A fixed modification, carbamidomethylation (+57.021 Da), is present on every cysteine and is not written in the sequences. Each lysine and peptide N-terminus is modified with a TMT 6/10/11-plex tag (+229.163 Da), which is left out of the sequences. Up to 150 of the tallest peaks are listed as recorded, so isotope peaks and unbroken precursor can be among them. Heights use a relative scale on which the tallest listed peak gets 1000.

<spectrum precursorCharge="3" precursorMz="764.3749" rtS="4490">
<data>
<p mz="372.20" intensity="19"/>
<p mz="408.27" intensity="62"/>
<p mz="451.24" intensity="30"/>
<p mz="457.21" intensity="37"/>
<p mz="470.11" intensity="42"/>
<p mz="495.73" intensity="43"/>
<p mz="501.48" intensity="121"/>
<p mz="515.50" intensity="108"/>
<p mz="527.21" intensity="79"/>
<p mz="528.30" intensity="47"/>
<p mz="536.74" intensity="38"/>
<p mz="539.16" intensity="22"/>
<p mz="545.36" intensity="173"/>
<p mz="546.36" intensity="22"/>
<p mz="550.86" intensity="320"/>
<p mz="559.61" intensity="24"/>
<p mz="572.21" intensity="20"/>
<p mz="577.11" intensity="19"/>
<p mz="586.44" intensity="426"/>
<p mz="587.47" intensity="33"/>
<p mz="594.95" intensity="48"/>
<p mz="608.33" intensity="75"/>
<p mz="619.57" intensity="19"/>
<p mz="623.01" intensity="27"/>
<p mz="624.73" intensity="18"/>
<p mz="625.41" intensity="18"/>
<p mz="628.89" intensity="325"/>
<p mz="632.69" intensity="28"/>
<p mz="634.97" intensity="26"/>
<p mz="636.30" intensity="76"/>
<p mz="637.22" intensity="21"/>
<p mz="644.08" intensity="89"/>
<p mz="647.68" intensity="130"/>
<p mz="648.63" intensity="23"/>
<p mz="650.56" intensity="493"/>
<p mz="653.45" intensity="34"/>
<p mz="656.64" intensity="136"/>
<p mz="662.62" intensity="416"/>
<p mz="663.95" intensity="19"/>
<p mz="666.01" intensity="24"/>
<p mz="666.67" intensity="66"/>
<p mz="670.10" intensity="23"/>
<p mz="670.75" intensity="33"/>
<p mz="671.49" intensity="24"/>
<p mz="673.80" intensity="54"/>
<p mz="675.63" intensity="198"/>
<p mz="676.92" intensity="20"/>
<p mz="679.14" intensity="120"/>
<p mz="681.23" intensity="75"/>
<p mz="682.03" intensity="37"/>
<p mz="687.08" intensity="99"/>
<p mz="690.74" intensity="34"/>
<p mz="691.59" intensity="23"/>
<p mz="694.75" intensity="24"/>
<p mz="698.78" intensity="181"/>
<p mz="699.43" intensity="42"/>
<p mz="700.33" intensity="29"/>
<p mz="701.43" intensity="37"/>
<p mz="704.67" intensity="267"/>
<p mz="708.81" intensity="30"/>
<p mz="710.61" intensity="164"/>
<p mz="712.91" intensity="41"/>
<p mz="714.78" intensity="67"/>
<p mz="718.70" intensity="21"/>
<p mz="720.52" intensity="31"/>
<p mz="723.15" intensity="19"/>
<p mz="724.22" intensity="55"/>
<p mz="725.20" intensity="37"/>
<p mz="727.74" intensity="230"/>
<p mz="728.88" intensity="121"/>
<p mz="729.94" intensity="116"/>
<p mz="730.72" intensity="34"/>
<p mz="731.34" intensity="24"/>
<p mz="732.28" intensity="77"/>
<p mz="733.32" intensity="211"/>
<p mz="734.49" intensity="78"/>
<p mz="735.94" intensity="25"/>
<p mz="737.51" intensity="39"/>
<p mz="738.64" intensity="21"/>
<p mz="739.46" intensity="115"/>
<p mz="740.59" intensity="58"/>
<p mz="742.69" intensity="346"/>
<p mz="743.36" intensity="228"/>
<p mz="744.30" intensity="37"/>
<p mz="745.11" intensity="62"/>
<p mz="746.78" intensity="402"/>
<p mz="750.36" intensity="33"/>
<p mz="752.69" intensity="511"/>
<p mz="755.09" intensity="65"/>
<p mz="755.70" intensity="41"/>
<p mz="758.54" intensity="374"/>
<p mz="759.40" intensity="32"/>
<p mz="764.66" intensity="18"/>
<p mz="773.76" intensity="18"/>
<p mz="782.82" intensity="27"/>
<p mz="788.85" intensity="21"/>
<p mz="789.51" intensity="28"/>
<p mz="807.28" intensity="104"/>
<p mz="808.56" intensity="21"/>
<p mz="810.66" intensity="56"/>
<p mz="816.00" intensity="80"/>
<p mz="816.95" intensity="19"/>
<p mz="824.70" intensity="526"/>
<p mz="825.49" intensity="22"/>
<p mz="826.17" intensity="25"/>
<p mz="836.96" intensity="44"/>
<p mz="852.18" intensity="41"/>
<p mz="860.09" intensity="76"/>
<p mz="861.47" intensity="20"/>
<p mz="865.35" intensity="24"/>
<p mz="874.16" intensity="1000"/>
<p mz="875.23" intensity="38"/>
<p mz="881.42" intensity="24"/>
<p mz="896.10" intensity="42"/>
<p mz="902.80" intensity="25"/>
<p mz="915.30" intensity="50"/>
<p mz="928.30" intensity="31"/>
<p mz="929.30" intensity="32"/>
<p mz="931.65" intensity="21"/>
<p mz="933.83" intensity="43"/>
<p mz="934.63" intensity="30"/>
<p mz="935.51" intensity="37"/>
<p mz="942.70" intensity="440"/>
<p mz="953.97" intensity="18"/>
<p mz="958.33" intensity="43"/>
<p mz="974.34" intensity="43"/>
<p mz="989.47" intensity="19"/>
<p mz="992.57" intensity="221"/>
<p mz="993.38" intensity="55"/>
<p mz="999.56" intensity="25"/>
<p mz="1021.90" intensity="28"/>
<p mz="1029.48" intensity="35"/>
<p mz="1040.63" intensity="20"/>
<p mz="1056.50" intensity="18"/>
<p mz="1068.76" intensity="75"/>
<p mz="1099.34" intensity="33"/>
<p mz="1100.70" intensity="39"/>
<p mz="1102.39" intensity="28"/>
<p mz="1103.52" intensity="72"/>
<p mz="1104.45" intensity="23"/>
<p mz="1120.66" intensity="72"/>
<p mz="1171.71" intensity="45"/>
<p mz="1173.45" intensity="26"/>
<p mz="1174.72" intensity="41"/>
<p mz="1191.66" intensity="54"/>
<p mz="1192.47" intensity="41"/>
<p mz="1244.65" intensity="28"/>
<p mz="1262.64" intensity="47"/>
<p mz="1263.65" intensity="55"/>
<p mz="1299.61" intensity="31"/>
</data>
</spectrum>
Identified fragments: 408.27: y5; 457.21: b2; 515.50: b7²⁺; 545.36: y6; 546.36: y6 isotope; 550.86: b8²⁺; 586.44: b9²⁺; 628.89: b15³⁺; 644.08: y7; 650.56: b10²⁺; 662.62: b16³⁺; 679.14: b11²⁺; 687.08: y14-H2O²⁺; 710.61: b18³⁺; 739.46: b19³⁺; 742.69: b12²⁺; 758.54: parent-H2O³⁺; 807.28: y8; 824.70: b13²⁺; 874.16: b14²⁺; 935.51: y9; 942.70: b15²⁺; 992.57: y10; 993.38: y10 isotope; 1029.48: b7; 1171.71: b9; 1262.64: y13; 1299.61: b10
Interpretation: RAVANCQAAQGQYVHTGSSG (very high)
Mods: only the fixed ones
Chemical formula: C91[13C]4H152N31[15N]O32S
Precursor mass error: -2.0 ppm
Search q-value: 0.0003
Protein match: Fructose-bisphosphate aldolase B (Aldob, P00884)
Residues: 331-350

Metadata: The sample under study is from Rattus norvegicus. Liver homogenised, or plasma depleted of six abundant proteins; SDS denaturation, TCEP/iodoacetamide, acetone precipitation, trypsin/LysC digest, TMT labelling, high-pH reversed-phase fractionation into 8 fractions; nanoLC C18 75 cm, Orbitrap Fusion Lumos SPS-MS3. Experimental condition: strain: Han Wistar (RjHan:WI); time: 12 weeks on diet; diet: CDAA and CSAA animals mixed in one TMT plex. enzyme=trypsin. Acquisition: CID on Orbitrap Fusion Lumos. Fragment masses are of low resolution, good to about 0.5 m/z.